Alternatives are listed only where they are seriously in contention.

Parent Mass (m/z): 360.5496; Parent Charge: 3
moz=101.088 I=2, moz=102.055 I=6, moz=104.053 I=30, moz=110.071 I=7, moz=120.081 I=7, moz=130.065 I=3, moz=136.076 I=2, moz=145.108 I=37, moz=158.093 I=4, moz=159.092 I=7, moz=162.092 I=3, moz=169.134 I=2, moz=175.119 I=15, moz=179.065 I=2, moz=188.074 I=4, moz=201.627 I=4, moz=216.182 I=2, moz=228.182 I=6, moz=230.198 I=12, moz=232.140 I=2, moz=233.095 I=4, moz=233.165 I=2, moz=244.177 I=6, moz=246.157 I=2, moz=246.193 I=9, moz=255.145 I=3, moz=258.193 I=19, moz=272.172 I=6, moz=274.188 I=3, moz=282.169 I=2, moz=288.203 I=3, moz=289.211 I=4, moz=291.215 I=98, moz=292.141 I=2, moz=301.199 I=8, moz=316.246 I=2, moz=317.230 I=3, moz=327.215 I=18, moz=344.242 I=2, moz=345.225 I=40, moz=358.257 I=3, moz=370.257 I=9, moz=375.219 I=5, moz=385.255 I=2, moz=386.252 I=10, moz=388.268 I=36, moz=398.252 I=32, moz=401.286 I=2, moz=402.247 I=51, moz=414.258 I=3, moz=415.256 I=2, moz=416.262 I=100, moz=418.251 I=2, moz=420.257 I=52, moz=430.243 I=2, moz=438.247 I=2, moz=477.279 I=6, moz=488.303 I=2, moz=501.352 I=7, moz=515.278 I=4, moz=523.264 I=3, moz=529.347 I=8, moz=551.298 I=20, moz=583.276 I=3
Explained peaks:
102.055 Imm-E
104.053 Imm-M
145.108 whole tag
201.627 y2-H2O²⁺
230.198 a1
258.193 b1
274.188 y1-NH3
291.215 y1
317.230 a2
327.215 b2-H2O
345.225 b2
388.268 a3
398.252 b3-H2O
402.247 y2-H2O
416.262 b3
420.257 y2
501.352 a4
529.347 b4
551.298 y3
Call: (itraq4)-LSAIMEK(itraq4)
Match probability: 0.98
Molecular formula: C42[13C]6H86N10[15N]2O13S | Calculated mass: 1078.6300 Da | Mass error: -2.8 ppm | Share of listed intensity explained: 76% | Cleavages seen: 6 of 6 | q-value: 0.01 | Organism: Mus musculus | Neutral mass: 1078.627 Da

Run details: Sample origin: Mus musculus. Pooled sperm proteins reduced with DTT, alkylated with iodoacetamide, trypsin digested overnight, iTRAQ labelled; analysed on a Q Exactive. Conditions of this sample: material: sperm; itraq mix: Cmtm4 knockout and wild type. Protease for the digest: trypsin. Acquired on Q Exactive.